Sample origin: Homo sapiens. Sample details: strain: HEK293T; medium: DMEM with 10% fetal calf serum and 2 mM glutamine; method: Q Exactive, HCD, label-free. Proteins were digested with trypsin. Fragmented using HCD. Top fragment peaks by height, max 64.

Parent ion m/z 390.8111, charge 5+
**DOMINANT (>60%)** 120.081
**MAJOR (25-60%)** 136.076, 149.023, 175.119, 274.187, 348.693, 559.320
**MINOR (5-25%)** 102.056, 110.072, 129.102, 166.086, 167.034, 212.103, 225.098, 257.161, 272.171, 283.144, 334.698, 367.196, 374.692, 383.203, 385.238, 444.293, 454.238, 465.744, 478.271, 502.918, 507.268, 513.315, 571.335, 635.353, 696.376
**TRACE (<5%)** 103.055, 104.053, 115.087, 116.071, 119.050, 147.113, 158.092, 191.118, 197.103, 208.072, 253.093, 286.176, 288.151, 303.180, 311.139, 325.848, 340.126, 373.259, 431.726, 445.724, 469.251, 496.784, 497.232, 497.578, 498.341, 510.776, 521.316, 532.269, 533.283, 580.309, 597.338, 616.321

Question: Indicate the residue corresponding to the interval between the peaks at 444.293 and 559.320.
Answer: Taking the difference yields 115.027, in agreement with aspartate (D), residue mass 115.027.

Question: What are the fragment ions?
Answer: 102.056 -> imm E; 110.072 -> imm H; 120.081 -> imm F; 136.076 -> imm Y; 158.092 -> y1-NH3+; 175.119 -> y1+; 197.103 -> int SH-CO; 212.103 -> int PN; 225.098 -> int SH; 253.093 -> int HD; 257.161 -> y2-NH3+; 274.187 -> y2+; 283.144 -> a2+; 311.139 -> b2+; 340.126 -> int SHD; 348.693 -> b5++; 373.259 -> y3+; 383.203 -> y7-H2O++; 444.293 -> y4+; 445.724 -> b7-NH3++; 454.238 -> b7++; 465.744 -> y8++; 502.918 -> b12+++; 510.776 -> b8++; 559.320 -> y5+; 696.376 -> b5+

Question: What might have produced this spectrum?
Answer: YFKKEPNLFSHDAVVR, 0.99

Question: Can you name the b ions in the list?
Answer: b2, b5, b7, b8 and b12.